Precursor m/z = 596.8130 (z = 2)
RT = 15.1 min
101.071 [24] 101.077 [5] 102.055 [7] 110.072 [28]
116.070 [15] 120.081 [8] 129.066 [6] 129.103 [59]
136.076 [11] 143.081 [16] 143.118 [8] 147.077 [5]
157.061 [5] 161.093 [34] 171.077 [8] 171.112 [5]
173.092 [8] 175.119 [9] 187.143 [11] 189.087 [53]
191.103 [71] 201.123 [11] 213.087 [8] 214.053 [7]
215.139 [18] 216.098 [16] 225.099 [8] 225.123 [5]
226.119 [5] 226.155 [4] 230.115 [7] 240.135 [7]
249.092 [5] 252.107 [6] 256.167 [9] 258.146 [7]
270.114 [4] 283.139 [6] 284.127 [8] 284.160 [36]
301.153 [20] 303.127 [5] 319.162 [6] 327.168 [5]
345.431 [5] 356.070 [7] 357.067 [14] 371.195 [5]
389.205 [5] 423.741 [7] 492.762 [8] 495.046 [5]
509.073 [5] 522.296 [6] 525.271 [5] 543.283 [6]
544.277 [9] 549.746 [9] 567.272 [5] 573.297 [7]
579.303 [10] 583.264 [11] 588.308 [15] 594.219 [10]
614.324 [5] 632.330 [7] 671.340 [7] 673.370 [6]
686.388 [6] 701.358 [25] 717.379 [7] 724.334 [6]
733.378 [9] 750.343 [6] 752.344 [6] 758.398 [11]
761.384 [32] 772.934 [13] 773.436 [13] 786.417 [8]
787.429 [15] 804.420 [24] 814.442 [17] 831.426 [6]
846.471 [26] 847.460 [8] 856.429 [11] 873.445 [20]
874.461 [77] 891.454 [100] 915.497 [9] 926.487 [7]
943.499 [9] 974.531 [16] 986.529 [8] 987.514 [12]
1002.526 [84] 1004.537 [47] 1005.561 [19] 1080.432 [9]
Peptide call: STISSREIQTA (prob. 0.99)
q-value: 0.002
Source protein: Histone H2B type 1-A (H2BC1, Q96A08)
Protein positions: 89-99
Species: Homo sapiens
Observed mass: 1191.611 Da
Specificity: one end was not made by the enzyme
Residues the ladder does not order: S1-T2, T10-A11
Assigned peaks:
101.07	immonium Q
102.06	immonium E
161.09	a2
171.08	b2-18
173.09	y2-18
187.14	TI-28 internal
189.09	b2
191.10	y2
201.12	IS internal
215.14	TI internal
230.12	QT internal
284.16	b3-18
301.15	y3-18
319.16	y3
371.20	b4-18
389.21	b4
492.76	b9-18(2+)
543.28	y5-18
588.31	precursor-17(2+)
614.32	b6-18
632.33	b6
717.38	y6
761.38	b7
786.42	y7-18
804.42	y7
846.47	a8
873.45	y8-18
874.46	b8
891.45	y8
974.53	a9
986.53	y9-18
987.51	y9-17
1002.53	b9
1004.54	y9

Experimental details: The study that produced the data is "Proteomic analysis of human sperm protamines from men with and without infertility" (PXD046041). The analysed material came from Homo sapiens. Recorded for this sample: material: sperm; extract: acid-extracted protamines, gel bands of protamine 1 and 2. Cleaved with trypsin. MS/MS acquired on Orbitrap Fusion Lumos.